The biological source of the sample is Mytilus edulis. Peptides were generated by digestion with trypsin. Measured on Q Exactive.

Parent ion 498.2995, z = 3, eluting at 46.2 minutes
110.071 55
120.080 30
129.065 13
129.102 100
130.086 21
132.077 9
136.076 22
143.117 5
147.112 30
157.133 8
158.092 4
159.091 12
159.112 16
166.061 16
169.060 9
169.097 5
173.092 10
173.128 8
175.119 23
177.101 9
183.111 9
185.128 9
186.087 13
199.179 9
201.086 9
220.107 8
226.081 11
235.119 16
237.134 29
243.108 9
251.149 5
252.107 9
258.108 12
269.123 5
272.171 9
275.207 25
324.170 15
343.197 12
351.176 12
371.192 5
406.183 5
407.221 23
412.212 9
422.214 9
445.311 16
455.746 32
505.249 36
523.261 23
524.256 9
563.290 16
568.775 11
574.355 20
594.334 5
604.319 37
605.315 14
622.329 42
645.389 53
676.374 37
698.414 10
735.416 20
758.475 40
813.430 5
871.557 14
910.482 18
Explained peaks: 110.07: imm(H), 129.10: y1-H2O, 130.09: y1-NH3, 147.11: y1, 157.13: internal LA-CO, 158.09: internal NA-CO, 173.09: internal AT, 185.13: internal LA, 186.09: internal NA, 201.09: internal AE, 237.13: b2, 252.11: internal HN, 258.11: internal AEG, 275.21: y2, 351.18: b3, 371.19: internal LAEG, 422.21: b4, 445.31: y4, 505.25: b5-H2O, 523.26: b5, 574.36: y5, 594.33: a6, 604.32: b6-H2O, 622.33: b6, 645.39: y6, 735.42: b7, 758.48: y7, 871.56: y8
Peptide matches:
1. VHNATVILAEGLKK (99%)
Modifications: none; Elemental formula: C67H117N19O19; Calculated mass: 1491.8773 Da; Intensity explained: 58%; Backbone bonds with an ion: 11 of 13; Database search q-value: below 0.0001; From protein: Glycine cleavage system P protein (MEDL_18607, A0A8S3R8L1); Protein positions: 393-406; Organism: Mytilus edulis; Observed mass: 1491.877 Da